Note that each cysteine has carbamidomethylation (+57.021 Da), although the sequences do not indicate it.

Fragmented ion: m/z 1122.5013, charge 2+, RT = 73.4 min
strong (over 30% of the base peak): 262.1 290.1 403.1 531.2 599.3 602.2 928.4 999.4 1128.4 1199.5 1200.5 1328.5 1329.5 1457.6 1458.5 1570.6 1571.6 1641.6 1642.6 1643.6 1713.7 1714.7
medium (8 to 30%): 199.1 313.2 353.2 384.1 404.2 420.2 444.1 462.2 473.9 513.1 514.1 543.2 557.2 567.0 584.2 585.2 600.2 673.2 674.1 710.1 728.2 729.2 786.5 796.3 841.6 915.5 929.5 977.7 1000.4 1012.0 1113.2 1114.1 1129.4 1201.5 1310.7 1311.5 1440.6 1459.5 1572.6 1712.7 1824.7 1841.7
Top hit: CELQAALEEAEASLEHEEGK as its M+1 isotope
Conf.: toss-up
Peak labels: 462.2 (y4), 599.3 (y5 +H), 728.2 (y6 +E), 928.4 (y8 +SL), 999.4 (y9 +A), 1128.4 (y10 +E), 1199.5 (y11 +A), 1328.5 (y12 +E), 1457.6 (y13 +E), 1570.6 (y14 +L), 1641.6 (y15 +A), 1712.7 (y16 +A), 977.7 (y18^2 +LQ), 290.1 (b2 +CE), 403.1 (b3 +L), 531.2 (b4 +Q), 602.2 (b5 +A), 673.2 (b6 +A), 786.5 (b7 +L), 915.5 (b8 +E), 444.1 (y4-18), 1311.5 (y12-17), 1440.6 (y13-17), 513.1 (b4-18), 584.2 (b5-18), 585.2 (b5-17), 262.1 (a2), 1113.2 (p-18^2), 404.2 (b3 iso1), 600.2 (y5 iso1), 929.5 (y8 iso1), 1000.4 (y9 iso1), 1129.4 (y10 iso1), 1200.5 (y11 iso1), 1329.5 (y12 iso1), 1458.5 (y13 iso1), 1571.6 (y14 iso1)

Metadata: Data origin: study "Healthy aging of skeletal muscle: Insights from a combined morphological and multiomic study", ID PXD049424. organism=Homo sapiens. Recorded for this sample: material: skeletal muscle biopsy; clinical group: healthy (no neuromuscular disorder); extract: whole tissue protein lysate, tryptic digest. Proteolysis was carried out with trypsin. The instrument in this experiment was Orbitrap Fusion Lumos; ions were fragmented by HCD. The fragment scans are low resolution (about ±0.5 m/z).